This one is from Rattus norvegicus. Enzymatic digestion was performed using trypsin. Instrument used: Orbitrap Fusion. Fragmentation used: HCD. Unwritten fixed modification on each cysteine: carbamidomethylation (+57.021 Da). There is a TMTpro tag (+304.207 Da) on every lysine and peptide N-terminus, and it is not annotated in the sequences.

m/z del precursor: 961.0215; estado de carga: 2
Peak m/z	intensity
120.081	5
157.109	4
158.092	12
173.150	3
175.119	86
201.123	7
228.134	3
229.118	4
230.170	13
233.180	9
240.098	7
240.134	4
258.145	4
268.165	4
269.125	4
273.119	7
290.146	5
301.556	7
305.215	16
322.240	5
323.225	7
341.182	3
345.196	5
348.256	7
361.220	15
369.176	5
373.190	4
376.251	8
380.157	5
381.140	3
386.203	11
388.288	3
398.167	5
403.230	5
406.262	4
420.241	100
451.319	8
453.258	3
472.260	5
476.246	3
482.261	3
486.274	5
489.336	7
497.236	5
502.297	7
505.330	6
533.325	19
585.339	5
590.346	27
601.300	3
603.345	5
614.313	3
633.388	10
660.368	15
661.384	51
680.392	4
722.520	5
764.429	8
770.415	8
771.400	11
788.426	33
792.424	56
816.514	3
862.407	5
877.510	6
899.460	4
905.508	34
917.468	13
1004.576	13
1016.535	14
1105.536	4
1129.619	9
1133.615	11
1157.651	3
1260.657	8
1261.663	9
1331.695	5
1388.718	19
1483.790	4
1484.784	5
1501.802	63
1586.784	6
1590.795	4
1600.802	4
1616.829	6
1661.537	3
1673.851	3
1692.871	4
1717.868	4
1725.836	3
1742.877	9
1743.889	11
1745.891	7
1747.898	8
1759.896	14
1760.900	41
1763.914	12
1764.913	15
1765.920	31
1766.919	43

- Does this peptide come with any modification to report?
  No modifications to list.

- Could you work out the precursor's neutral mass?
  Result 1920.028 Da; calc: (m/z − 1.00728) × 2.

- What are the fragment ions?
  420.241: b1, 175.119: y1, 1501.802: y14, 792.424: b5, 661.384: b4, 905.508: b6, 788.426: y7, 590.346: b3, 1388.718: y13, 533.325: b2, 305.215: whole tag, 660.368: y6, 1016.535: y9, 917.468: y8, 1004.576: b7, 158.092: y1-NH3, 386.203: y3-NH3, 771.400: y7-NH3, 1133.615: b8, 633.388: a4, 1261.663: y11 iso1, 1129.619: y10, 764.429: a5, 1260.657: y11, 770.415: y7-H2O, 502.297: y4, 273.119: y2-NH3, 201.123: TV internal, 877.510: a6, 505.330: a2, 1331.695: y12, 290.146: y2, 403.230: y3, 585.339: y5-H2O, 603.345: y5, 1484.784: y14-NH3, 240.134: GTV-H2O internal, 229.118: VE internal, 899.460: y8-H2O, 157.109: y1-H2O, 1483.790: y14-H2O, 258.145: GTV internal, 373.190: LGAM internal

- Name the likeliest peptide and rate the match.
  DLGAMIVEQGTVLDR
How sure: near certain, 99%

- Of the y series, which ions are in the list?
  y1, y2, y3, y4, y5, y6, y7, y8, y9, y10, y11, y12, y13 and y14.

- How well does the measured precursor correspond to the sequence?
  Calculated m/z: 961.0228; error: -1.4 ppm.

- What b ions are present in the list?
  b1, b2, b3, b4, b5, b6, b7 and b8.